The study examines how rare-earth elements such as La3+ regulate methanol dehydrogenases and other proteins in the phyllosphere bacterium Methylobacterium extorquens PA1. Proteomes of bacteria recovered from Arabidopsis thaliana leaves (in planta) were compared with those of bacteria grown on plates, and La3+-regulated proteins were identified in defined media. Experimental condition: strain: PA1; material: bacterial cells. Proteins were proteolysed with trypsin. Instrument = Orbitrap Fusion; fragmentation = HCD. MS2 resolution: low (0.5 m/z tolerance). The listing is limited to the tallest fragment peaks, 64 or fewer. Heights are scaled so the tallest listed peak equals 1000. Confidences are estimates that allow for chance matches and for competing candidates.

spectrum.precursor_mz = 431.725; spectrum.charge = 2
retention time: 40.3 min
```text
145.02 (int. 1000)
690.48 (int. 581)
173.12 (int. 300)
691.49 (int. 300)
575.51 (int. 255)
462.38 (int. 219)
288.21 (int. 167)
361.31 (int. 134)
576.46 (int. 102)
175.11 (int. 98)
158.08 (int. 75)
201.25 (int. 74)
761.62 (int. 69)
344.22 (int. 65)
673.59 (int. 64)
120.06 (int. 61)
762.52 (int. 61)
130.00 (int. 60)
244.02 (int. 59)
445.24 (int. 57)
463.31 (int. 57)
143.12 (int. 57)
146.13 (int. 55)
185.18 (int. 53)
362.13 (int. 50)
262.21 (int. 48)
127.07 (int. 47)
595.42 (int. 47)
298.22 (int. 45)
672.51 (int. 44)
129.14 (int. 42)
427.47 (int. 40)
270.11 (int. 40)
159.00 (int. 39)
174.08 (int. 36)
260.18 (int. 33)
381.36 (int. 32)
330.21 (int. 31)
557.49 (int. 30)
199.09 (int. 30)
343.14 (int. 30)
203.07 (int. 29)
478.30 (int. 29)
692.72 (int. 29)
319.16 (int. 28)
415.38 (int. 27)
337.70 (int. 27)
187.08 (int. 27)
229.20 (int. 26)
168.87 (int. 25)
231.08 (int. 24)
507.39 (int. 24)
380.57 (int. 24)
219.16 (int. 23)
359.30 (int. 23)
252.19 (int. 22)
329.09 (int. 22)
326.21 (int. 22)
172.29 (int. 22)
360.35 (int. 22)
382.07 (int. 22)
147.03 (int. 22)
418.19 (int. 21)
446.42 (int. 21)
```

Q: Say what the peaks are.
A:
y1	175.11
y2	361.31
y3	462.38
y4	575.51
y5	690.48
b2	173.12
b3	288.21
y4-H2O	557.49
y5-H2O	672.51
a2	145.02
a3	260.18
y3 M+1	463.31
y4 M+1	576.46
y5 M+1	691.49

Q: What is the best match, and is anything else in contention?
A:
  TADLTWR - 99%

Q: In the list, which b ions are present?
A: b2 and b3.